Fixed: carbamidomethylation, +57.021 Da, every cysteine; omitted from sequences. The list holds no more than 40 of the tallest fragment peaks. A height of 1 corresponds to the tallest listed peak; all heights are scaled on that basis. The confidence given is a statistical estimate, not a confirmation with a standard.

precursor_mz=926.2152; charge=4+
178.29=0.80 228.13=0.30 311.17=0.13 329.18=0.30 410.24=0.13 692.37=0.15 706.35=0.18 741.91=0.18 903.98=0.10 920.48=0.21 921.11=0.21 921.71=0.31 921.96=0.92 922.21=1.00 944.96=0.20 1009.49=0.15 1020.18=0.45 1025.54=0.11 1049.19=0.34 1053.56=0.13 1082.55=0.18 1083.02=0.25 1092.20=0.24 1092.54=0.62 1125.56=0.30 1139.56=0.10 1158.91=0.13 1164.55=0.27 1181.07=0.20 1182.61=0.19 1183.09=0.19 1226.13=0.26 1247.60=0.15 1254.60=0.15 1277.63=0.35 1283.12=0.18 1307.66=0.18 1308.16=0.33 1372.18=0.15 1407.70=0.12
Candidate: INTVESPFAEYSSLDELFQETYKHE(+14.02)QLITQK (15%); else INTVESPFAEYSSLDELFQE(+14.02)TYKHEQLITQK (15%); else none of these (70%)
Ions assigned, taking the likeliest candidate: 903.98 y14²⁺, 1082.55 y17²⁺, 1182.61 y19²⁺, 1226.13 y20²⁺, 1307.66 y21²⁺, 1372.18 y22²⁺, 1407.70 y23²⁺, 1020.18 y25³⁺, 1049.19 y26³⁺, 1092.20 y27³⁺, 1158.91 y29³⁺, 228.13 b2, 329.18 b3, 311.17 b3-H2O, 410.24 b4-H2O, 921.71 prec-H2O⁴⁺, 921.96 prec-NH3⁴⁺, 922.21 prec-NH3⁴⁺ M+1, 1092.54 y27³⁺ M+1, 1308.16 y21²⁺ M+1

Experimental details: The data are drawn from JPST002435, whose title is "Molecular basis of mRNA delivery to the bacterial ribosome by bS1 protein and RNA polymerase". The sample originates from Escherichia coli. Recorded for this sample: fraction: peptide SEC fraction 6. Digest: trypsin. Precursors were fragmented using HCD; instrument: Orbitrap Fusion Lumos.